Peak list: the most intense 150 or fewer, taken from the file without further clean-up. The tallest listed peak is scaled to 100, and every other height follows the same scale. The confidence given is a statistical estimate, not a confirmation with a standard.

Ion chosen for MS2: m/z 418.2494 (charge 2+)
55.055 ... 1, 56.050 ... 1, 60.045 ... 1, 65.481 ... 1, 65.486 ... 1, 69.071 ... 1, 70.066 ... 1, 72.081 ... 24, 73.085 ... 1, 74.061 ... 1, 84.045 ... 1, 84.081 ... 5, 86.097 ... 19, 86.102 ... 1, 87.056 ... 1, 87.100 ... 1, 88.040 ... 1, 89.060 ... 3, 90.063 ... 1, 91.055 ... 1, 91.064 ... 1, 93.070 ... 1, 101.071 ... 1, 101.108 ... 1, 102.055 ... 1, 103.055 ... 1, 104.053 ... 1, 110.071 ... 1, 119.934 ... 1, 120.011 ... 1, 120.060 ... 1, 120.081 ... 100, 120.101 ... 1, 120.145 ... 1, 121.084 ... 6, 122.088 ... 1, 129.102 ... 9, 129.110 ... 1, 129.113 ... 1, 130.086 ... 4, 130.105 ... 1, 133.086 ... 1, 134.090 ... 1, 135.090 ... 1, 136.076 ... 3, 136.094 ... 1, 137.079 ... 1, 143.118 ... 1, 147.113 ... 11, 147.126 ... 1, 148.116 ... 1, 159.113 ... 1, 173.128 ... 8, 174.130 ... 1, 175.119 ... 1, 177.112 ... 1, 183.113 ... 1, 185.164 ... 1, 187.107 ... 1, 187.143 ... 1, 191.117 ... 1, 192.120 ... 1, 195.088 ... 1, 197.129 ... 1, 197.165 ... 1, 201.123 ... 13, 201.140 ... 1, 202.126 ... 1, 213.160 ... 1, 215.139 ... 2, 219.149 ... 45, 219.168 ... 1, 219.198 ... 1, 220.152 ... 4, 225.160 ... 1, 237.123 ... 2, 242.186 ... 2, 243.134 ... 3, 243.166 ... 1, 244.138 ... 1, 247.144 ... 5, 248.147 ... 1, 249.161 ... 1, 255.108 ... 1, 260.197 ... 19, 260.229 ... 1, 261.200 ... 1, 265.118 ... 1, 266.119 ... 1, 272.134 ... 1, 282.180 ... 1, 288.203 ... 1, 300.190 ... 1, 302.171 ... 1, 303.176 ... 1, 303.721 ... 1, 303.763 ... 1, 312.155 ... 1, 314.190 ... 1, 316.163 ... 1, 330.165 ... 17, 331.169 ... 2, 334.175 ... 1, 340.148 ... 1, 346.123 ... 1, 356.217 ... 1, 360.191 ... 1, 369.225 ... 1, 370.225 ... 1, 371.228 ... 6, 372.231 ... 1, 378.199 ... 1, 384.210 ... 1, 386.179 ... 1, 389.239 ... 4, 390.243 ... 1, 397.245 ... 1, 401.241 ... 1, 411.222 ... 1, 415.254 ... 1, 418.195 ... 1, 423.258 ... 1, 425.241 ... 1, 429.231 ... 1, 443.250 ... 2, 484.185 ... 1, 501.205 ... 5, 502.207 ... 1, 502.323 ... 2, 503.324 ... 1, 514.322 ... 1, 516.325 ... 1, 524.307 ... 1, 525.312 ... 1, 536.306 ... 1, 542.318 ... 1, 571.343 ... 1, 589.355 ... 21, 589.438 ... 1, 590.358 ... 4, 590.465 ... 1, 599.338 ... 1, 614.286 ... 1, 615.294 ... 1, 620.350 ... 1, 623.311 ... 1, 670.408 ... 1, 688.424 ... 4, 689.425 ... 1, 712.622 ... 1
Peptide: FVSLELK
P(correct): 99%
Chemical formula: C40H66N8O11
Error: -1.0 ppm
Backbone bonds with an ion: 6 of 6
Order taken from the database: none
Explained peaks:
imm S: 60.045
imm V: 72.081
imm V M+1: 73.085
imm E-H2O: 84.045
imm K-NH3: 84.081
imm L/I: 86.097
imm L/I M+1: 87.100
imm K: 101.108
imm E: 102.055
imm F: 120.081
imm F M+1: 121.084
imm F M+2: 122.088
y1-H2O: 129.102
y1-NH3: 130.086
y1: 147.113
y1 M+1: 148.116
internal-VS-CO: 159.113
internal-SL-CO: 173.128
internal-SL-CO M+1: 174.130
internal-SL-H2O: 183.113
internal-VS: 187.107
internal-SL: 201.123
internal-SL M+1: 202.126
internal-LE-CO: 215.139
a2: 219.149
a2 M+1: 220.152
y2-H2O: 242.186
internal-LE: 243.134
internal-LE M+1: 244.138
b2: 247.144
b2 M+1: 248.147
y2: 260.197
y2 M+1: 261.200
internal-VSL-H2O: 282.180
internal-VSL: 300.190
internal-SLE-H2O: 312.155
b3-H2O: 316.163
internal-SLE: 330.165
internal-SLE M+1: 331.169
b3: 334.175
internal-LEL: 356.217
y3-H2O: 371.228
y3-H2O M+1: 372.231
y3: 389.239
y3 M+1: 390.243
internal-VSLE: 429.231
internal-SLEL: 443.250
y4: 502.323
y4 M+1: 503.324
y5-H2O: 571.343
y5: 589.355
y5 M+1: 590.358
y6-H2O: 670.408
y6: 688.424
y6 M+1: 689.425

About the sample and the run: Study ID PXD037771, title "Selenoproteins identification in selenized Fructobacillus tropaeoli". Sampled organism(s): Fructobacillus tropaeoli. Proteolytic enzyme: trypsin. Fragmentation was carried out by HCD, with Q Exactive HF as the instrument.